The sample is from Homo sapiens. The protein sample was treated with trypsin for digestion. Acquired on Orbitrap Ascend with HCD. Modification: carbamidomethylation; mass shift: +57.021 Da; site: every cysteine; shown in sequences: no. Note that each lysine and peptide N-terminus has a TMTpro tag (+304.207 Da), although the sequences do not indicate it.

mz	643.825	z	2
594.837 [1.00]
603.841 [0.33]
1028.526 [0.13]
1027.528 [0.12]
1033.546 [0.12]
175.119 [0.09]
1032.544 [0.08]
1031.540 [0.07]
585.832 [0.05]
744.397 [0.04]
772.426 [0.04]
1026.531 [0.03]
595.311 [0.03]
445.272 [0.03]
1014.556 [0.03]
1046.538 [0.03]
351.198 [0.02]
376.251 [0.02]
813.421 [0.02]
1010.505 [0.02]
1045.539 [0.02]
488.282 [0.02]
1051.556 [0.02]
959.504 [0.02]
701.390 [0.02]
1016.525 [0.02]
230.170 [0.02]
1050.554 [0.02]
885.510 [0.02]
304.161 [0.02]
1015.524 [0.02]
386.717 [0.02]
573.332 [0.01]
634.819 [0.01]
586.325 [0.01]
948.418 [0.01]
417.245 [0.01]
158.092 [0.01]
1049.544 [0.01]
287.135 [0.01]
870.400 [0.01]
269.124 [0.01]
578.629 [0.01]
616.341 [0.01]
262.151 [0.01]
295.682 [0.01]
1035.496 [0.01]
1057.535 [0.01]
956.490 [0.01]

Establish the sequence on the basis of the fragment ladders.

Precursor neutral mass is 1285.635 Da (m/z 643.825, charge state 2+).

Beginning at water plus a proton (19.018), read the y ions from the C-terminus:
y1 175.119: +156.101 = R
y2 304.161: +129.042 = E
y3 417.245: +113.084 = L/I
y4 488.282: +71.037 = A
y5 616.341: +128.059 = Q
y6 744.397: +128.056 = Q
From the last y ion to the whole peptide (MH+): 542.25 = unidentified residues

Take a proton (1.007) as the start and read the b series from the N-terminus:
b1 376.251: +375.244 = A with the terminal +304.21
b(n) 870.400: +494.149 = unidentified residues
Delta mass, final b ion to full peptide (MH+ minus water): 398.23 = unidentified residues

b 376.251 plus y 744.397 differs from the neutral mass plus two protons by 167.00 = S(+79.97)

The match is AS[Phospho]QQAIER (calculated mass 1285.635 Da). The mass differences alone cannot distinguish L from I.

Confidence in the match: almost certain
Interpreted peaks: 175.12 y1 +R; 304.16 y2 +E; 417.25 y3 +I; 488.28 y4 +A; 616.34 y5 +Q; 744.40 y6 +Q; 376.25 b1 +A; 870.40 b5; 158.09 y1-NH3; 287.14 y2-NH3; 813.42 y7-H3PO4; 445.27 b2-H3PO4; 573.33 b3-H3PO4; 701.39 b4-H3PO4; 772.43 b5-H3PO4; 885.51 b6-H3PO4; 1014.56 b7-H3PO4; 594.84 parent-H3PO4++; 634.82 parent-H2O++